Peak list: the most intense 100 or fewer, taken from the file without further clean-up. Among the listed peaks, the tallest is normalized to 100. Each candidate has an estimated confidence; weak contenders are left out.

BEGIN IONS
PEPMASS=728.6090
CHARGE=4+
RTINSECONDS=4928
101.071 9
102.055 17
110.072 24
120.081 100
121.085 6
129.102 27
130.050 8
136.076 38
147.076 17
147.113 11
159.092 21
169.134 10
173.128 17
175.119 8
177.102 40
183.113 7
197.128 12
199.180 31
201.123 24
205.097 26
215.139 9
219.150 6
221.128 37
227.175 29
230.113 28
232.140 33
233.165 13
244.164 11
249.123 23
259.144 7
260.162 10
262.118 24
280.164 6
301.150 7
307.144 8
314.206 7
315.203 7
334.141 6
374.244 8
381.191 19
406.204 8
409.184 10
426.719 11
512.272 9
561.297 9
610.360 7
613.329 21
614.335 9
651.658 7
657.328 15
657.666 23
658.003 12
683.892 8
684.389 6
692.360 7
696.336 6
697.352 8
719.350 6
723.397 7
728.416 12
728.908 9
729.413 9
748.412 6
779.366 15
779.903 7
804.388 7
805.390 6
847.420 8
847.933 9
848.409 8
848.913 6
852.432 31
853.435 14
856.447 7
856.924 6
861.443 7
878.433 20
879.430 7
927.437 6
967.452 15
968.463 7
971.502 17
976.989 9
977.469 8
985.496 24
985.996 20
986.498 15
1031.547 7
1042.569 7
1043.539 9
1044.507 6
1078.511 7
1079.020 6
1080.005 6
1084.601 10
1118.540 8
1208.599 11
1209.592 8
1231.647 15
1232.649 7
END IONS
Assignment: GFGFVTFADPTNVNHVLQN[+0.9840]GPHTLDGR
Confidence: 90%
Alternative assignments: none close
PTMs: deamidation on N19; Elemental formula: C130H191N37O40; Explained intensity: 40%; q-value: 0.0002; Observed mass: 2910.407 Da
Peak labels:
  120.081 imm(F)
  177.102 a2
  232.140 y2
  852.432 y8
  205.097 b2
  262.118 b3
  985.496 y18^2
  110.072 imm(H)
  657.666 y18^3 iso1
  985.996 y18^2 iso1
  381.191 a4
  657.328 y18^3
  986.498 y18^2 iso2
  967.452 y9
  853.435 y8 iso1
  658.003 y18^3 iso2
  1208.599 y11
  426.719 y8^2
  409.184 b4
  976.989 y18-NH3^2
  101.071 imm(Q)
  561.297 y5
  175.119 y1
  1209.592 y11 iso1
  1078.511 y20^2
  968.463 y9 iso1
  334.141 int. FAD
  121.085 imm(F) iso1
  1079.020 y20^2 iso1
  719.350 y20^3

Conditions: organism=Drosophila melanogaster. Enzymatic digestion was performed using trypsin. Tandem mass spectra were obtained on Q Exactive by means of HCD fragmentation.